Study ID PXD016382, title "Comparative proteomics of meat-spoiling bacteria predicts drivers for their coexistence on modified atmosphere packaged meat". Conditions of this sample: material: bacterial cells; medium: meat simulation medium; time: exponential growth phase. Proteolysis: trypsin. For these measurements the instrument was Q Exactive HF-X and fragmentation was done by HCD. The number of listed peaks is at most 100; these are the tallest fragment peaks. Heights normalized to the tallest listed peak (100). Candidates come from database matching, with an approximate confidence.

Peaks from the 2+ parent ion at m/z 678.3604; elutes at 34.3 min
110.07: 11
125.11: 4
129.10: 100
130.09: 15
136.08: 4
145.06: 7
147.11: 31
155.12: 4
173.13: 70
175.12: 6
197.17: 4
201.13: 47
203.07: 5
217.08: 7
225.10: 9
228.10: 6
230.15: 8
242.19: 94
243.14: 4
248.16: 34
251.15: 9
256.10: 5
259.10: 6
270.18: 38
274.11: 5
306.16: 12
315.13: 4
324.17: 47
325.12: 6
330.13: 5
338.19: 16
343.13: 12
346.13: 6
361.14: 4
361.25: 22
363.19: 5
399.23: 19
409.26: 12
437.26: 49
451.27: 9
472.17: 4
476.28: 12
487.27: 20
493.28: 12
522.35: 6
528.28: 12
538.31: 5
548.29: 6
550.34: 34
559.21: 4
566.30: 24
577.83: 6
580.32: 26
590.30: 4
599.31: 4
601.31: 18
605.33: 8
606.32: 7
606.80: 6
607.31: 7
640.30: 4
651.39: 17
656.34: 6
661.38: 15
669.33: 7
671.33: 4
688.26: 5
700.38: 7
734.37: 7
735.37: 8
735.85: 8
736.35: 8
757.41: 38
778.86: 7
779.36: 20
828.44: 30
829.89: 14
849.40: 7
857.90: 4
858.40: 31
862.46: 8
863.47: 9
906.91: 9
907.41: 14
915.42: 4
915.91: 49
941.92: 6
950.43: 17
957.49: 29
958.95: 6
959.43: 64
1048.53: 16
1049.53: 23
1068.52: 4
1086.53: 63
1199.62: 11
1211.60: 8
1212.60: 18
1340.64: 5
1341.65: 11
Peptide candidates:
1. [Carbamidomethyl]-VLEEAGVNPNTR - moderate
Interpreted peaks:
* 129.10 = a1
* 175.12 = y1
* 242.19 = a2
* 270.18 = b2
* 399.23 = b3
* 487.27 = y4
* 528.28 = b4
* 599.31 = b5
* 601.31 = y5
* 656.34 = b6
* 700.38 = y6
* 757.41 = y7
* 828.44 = y8
* 957.49 = y9
* 1068.52 = y10-18
* 1086.53 = y10
* 1199.62 = y11